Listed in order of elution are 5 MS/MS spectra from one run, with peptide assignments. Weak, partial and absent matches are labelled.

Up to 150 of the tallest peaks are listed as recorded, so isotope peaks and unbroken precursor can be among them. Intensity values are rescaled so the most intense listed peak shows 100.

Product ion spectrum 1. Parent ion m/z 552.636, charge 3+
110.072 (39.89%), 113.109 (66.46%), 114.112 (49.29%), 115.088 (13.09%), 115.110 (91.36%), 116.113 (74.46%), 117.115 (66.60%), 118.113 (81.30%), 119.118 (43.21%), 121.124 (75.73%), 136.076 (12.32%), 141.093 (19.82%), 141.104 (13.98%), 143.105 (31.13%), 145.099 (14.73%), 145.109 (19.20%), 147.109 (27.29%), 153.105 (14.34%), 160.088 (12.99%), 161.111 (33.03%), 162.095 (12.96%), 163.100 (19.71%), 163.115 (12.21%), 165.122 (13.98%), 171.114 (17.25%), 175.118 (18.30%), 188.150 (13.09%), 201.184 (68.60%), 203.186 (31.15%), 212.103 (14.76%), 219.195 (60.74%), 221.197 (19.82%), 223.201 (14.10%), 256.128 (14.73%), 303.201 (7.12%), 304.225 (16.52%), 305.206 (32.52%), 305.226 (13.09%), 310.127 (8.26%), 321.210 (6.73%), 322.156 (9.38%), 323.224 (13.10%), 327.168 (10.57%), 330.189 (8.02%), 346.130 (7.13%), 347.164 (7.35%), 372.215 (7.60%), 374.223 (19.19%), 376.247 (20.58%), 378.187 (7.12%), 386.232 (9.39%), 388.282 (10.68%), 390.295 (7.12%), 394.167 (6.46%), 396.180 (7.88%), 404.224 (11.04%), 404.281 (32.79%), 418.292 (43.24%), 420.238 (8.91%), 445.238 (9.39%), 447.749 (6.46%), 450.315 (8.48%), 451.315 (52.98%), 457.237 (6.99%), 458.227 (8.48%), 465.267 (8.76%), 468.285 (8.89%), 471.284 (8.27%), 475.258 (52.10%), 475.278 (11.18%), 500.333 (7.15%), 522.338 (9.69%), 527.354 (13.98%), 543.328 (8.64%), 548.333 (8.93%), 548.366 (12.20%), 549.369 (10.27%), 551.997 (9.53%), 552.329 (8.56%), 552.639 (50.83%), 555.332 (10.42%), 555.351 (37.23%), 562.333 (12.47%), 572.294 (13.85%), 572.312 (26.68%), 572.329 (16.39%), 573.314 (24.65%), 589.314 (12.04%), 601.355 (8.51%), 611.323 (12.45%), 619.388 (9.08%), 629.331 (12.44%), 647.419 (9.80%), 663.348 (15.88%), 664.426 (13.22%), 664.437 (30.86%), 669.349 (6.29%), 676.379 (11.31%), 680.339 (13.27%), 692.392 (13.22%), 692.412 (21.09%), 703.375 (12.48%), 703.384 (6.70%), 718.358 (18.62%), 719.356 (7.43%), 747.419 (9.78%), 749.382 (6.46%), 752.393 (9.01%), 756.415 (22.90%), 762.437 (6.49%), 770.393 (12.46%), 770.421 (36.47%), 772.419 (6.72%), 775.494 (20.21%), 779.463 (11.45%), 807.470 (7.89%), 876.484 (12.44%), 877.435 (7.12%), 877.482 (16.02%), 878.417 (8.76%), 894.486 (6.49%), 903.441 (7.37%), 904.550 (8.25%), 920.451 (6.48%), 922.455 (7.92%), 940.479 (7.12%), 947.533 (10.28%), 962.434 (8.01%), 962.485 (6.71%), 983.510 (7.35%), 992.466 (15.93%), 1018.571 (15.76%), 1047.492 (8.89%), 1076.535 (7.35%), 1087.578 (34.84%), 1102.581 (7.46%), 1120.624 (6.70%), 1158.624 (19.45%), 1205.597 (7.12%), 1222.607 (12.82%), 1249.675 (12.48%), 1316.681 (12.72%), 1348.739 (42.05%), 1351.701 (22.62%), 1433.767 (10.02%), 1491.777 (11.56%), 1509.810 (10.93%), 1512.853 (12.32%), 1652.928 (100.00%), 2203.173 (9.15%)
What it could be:
* [+304.2054]-IQSEDDGRK[+304.2054]	moderate
Measured neutral mass: 1654.886 Da
What each peak is: 113.109 (reporter ion) | 114.112 (reporter ion) | 115.110 (reporter ion) | 116.113 (reporter ion) | 117.115 (reporter ion) | 118.113 (reporter ion) | 119.118 (reporter ion) | 390.295 (a_1) | 418.292 (b_1) | 447.749 (y_5^2+) | 451.315 (y_1) | 552.639 (p^3+) | 664.437 (y_3) | 779.463 (y_4) | 876.484 (y_5-H2O) | 894.486 (y_5) | 1205.597 (b_8)

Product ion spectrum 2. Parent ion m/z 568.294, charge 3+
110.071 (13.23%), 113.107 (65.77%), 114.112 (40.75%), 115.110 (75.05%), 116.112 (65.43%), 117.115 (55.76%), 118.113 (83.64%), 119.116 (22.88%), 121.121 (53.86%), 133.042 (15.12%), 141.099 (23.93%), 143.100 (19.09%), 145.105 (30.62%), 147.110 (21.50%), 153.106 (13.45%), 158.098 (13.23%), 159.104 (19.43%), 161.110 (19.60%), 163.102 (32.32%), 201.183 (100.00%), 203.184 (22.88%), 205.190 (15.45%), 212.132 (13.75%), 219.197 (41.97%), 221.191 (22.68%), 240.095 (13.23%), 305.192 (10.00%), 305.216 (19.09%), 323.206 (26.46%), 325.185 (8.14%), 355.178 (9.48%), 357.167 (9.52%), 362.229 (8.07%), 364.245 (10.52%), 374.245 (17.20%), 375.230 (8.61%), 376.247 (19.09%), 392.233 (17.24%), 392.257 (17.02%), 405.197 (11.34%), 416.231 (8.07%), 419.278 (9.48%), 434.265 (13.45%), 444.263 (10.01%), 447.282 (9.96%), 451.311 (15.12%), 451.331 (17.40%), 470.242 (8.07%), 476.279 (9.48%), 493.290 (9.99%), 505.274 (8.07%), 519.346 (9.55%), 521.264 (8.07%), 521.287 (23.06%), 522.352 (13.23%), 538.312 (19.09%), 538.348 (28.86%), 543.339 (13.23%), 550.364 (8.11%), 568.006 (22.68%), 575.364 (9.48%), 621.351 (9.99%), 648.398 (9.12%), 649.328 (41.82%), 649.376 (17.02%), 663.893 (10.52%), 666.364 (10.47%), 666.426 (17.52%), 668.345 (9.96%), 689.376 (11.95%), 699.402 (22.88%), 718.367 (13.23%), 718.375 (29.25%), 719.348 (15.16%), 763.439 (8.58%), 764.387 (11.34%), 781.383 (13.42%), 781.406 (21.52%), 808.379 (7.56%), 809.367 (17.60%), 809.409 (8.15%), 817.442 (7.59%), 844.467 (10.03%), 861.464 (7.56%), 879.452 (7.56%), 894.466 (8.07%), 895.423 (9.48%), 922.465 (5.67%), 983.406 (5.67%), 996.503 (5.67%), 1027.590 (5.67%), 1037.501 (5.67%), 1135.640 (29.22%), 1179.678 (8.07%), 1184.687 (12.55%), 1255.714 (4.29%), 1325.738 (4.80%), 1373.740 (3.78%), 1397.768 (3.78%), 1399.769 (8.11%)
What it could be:
* [+304.2054]-SEQC[+57.0215]LDQSK[+304.2054]	strong
Monoisotopic mass: 1701.8817 Da
Measured neutral mass: 1701.860 Da
What each peak is: 113.107 (reporter ion) | 114.112 (reporter ion) | 115.110 (reporter ion) | 116.112 (reporter ion) | 117.115 (reporter ion) | 118.113 (reporter ion) | 119.116 (reporter ion) | 121.121 (reporter ion) | 133.042 (immonium C(cam)) | 364.245 (a_1) | 451.311 (y_1) | 493.290 (a_2) | 521.287 (b_2) | 538.348 (y_2) | 621.351 (a_3) | 648.398 (y_3-H2O) | 649.376 (y_3-NH3) | 763.439 (y_4-H2O) | 781.383 (a_4) | 809.367 (b_4) | 894.466 (a_5) | 922.465 (b_5) | 1037.501 (b_6)

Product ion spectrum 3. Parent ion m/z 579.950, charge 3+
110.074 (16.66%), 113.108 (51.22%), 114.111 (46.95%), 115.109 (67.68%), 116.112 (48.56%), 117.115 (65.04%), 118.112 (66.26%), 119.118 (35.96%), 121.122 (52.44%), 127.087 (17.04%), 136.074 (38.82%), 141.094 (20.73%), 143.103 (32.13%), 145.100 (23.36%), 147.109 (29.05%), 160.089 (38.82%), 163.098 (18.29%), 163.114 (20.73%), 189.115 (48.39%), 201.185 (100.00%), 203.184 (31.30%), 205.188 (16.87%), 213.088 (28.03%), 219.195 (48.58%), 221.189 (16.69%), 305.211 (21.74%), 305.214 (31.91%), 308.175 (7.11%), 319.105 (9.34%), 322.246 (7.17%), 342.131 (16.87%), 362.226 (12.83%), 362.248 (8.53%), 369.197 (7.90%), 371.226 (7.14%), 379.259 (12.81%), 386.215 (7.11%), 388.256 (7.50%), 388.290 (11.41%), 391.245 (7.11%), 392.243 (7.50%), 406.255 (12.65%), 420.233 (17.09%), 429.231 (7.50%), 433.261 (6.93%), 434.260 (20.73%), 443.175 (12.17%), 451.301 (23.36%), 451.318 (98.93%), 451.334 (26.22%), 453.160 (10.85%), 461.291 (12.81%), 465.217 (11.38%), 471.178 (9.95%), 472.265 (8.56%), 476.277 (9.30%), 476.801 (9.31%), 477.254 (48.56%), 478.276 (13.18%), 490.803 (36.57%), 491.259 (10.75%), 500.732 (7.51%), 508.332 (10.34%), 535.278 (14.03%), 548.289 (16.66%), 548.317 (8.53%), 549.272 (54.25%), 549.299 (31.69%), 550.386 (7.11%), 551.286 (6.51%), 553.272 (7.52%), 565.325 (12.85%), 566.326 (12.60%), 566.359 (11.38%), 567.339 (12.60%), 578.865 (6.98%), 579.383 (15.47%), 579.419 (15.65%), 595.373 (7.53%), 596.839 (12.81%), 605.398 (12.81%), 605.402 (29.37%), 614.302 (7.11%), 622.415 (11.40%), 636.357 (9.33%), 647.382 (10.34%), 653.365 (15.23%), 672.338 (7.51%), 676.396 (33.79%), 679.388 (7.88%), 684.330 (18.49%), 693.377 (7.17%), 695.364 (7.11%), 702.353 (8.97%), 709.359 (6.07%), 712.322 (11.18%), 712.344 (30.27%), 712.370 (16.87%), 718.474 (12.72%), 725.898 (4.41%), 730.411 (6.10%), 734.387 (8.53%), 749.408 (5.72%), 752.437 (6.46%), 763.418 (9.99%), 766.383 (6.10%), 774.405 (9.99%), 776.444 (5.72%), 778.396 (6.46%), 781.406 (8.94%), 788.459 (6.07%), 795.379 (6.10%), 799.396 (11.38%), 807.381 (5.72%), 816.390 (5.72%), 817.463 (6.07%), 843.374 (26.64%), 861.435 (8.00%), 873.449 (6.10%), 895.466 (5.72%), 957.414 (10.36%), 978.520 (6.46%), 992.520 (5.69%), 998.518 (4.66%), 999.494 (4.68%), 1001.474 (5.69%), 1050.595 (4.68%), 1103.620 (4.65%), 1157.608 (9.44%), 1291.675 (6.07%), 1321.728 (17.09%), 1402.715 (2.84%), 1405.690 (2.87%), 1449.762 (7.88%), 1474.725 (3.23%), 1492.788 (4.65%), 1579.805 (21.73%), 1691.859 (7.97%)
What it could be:
* [+304.2054]-EDYMNQSDK[+304.2054]	strong
Monoisotopic mass: 1736.8501 Da
Measured neutral mass: 1736.828 Da
What each peak is: 113.108 (reporter ion) | 114.111 (reporter ion) | 115.109 (reporter ion) | 116.112 (reporter ion) | 117.115 (reporter ion) | 118.112 (reporter ion) | 119.118 (reporter ion) | 121.122 (reporter ion) | 136.074 (immonium Y) | 305.211 (whole tag) | 406.255 (a_1) | 434.260 (b_1) | 451.318 (y_1) | 548.317 (y_2-H2O) | 549.272 (b_2) | 636.357 (y_3-NH3) | 653.365 (y_3) | 684.330 (a_3) | 712.344 (b_3) | 763.418 (y_4-H2O) | 843.374 (b_4) | 895.466 (y_5) | 957.414 (b_5)

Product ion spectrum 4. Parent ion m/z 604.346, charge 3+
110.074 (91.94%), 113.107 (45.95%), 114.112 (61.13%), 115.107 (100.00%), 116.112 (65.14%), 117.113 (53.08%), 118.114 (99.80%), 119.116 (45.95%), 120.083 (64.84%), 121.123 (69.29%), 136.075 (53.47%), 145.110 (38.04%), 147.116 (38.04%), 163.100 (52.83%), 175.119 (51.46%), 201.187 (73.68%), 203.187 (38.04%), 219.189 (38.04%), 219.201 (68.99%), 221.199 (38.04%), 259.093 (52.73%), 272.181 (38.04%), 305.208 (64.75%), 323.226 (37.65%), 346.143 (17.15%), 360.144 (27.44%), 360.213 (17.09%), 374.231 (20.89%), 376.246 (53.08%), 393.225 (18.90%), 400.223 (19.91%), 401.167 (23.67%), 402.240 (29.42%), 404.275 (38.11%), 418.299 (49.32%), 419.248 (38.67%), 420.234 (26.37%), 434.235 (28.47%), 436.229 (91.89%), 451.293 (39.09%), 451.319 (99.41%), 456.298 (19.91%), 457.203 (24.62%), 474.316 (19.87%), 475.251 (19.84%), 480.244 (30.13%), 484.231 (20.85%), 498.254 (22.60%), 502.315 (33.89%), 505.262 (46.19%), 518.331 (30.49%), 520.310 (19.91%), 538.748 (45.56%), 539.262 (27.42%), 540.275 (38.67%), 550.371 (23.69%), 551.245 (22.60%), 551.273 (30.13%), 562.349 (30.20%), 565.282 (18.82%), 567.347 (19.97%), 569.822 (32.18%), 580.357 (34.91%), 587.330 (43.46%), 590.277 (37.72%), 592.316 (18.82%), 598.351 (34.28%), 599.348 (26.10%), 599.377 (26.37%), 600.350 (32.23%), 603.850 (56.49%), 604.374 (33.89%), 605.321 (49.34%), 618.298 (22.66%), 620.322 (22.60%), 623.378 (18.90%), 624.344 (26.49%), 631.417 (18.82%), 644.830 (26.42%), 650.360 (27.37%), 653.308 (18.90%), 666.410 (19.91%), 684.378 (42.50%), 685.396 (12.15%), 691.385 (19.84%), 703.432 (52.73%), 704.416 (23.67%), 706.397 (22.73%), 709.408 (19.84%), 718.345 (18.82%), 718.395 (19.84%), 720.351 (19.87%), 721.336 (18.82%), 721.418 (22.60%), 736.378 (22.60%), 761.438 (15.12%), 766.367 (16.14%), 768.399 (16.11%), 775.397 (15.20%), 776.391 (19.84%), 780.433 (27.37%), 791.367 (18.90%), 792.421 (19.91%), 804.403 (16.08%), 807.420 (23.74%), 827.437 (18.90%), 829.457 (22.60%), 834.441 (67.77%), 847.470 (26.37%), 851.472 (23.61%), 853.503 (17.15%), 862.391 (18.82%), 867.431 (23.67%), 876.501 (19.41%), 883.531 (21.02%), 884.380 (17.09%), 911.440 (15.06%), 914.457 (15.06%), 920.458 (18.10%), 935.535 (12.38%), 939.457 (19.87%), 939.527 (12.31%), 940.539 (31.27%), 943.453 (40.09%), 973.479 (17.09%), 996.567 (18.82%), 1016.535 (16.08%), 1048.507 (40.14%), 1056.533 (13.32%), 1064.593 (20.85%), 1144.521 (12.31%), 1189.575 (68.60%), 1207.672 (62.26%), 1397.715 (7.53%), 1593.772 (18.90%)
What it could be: no confident match
Measured neutral mass: 1810.016 Da

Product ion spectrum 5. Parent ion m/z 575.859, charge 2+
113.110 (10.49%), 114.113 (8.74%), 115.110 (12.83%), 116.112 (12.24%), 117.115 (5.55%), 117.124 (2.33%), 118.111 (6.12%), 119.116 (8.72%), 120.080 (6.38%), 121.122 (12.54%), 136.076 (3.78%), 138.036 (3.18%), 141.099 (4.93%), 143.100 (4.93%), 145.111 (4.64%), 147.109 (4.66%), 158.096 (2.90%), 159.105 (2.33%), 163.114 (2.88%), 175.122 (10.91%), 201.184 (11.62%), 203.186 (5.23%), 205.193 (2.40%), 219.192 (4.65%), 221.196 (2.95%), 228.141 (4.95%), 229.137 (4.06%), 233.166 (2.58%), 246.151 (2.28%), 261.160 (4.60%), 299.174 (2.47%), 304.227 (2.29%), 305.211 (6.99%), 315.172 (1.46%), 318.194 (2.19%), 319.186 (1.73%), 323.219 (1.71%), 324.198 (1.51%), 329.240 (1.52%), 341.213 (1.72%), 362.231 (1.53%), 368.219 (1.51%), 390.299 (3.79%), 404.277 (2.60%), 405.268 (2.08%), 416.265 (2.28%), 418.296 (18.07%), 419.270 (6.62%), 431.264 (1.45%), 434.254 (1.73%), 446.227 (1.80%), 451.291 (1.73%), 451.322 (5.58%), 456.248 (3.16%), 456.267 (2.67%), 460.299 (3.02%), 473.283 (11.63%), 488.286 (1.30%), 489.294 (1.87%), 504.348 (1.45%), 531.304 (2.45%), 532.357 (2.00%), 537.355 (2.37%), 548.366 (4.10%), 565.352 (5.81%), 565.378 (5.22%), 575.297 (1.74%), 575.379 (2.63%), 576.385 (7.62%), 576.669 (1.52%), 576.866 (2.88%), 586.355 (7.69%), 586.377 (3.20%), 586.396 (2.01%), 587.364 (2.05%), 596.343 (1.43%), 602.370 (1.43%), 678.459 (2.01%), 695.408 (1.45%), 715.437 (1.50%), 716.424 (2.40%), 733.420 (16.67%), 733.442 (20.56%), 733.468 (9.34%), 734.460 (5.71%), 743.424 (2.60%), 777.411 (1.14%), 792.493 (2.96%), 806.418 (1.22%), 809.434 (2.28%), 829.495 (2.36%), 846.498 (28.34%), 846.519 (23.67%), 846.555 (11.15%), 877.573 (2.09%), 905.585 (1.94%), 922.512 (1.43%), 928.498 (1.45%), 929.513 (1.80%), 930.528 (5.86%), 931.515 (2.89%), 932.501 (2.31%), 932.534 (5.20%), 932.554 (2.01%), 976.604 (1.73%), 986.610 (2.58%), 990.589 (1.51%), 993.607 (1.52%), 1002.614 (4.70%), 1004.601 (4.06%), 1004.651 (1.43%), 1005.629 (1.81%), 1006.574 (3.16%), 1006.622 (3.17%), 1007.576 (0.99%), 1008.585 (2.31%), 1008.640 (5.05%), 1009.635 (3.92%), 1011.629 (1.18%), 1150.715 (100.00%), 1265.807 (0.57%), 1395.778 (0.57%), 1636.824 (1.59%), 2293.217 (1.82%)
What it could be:
* [+304.2054]-IFIGGLAR	strong
Monoisotopic mass: 1149.7177 Da
Measured neutral mass: 1149.703 Da
What each peak is: 113.110 (reporter ion) | 114.113 (reporter ion) | 115.110 (reporter ion) | 116.112 (reporter ion) | 117.115 (reporter ion) | 118.111 (reporter ion) | 119.116 (reporter ion) | 121.122 (reporter ion) | 158.096 (y_1-NH3) | 175.122 (y_1) | 390.299 (a_1) | 416.265 (y_4) | 418.296 (b_1) | 456.248 (y_5-NH3) | 473.283 (y_5) | 565.378 (b_2) | 586.377 (y_6) | 678.459 (b_3) | 716.424 (y_7-NH3) | 733.442 (y_7) | 792.493 (b_5) | 905.585 (b_6) | 976.604 (b_7)

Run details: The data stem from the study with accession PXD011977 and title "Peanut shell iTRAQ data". Sample origin: Arachis hypogaea. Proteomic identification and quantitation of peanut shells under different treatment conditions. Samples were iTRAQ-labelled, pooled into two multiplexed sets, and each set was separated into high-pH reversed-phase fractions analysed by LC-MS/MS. The peptides come from proteins digested with trypsin. Spectra were acquired on TripleTOF 5600.